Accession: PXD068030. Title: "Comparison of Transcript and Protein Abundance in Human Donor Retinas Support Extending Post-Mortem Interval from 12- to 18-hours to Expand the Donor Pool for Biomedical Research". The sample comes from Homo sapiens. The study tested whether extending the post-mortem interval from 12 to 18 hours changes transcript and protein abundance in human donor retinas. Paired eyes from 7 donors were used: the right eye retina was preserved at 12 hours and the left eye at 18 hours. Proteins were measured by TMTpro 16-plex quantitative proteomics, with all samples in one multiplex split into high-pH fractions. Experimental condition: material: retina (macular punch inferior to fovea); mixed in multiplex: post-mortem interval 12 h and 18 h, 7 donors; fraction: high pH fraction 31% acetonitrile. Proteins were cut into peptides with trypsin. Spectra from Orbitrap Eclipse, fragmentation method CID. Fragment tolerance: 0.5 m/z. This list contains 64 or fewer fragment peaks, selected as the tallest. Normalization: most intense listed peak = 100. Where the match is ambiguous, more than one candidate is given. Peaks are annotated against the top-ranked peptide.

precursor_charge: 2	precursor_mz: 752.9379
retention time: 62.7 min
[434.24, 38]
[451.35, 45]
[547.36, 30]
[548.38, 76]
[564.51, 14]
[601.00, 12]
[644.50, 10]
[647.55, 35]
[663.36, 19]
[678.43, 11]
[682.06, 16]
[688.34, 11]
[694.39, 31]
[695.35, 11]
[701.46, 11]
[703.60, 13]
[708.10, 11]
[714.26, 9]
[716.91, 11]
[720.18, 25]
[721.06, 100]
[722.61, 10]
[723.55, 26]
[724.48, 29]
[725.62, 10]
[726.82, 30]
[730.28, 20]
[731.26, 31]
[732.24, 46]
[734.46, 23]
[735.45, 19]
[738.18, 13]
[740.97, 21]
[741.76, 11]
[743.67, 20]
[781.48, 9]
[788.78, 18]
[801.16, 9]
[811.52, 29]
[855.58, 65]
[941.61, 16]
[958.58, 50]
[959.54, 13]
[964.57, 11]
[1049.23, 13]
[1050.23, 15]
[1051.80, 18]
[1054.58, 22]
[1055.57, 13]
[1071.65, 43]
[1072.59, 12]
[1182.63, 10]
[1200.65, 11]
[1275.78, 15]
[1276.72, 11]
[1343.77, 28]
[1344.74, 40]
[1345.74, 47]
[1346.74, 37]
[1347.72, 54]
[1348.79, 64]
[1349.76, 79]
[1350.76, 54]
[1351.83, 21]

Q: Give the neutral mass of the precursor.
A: 1503.861 Da, obtained as 2 × (m/z − 1.00728).

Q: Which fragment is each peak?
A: 451.35 = y1 +K[TMTpro] | 564.51 = y2 +I | 724.48 = y3 +C[Carbamidomethyl] | 811.52 = y4 +S | 958.58 = y5 +F | 1071.65 = y6 +I | 434.24 = b1 +[TMTpro]-E | 547.36 = b2 +I | 694.39 = b3 +F | 781.48 = b4 +S | 1054.58 = b6 +C[Carbamidomethyl]I | 941.61 = b5 or y5-NH3 | 695.35 = b3 isotope | 725.62 = y3 isotope | 959.54 = y5 isotope | 1055.57 = b6 isotope | 1072.59 = y6 isotope

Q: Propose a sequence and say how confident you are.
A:
1) [TMTpro]-EIFSC[Carbamidomethyl]IK[TMTpro]: confident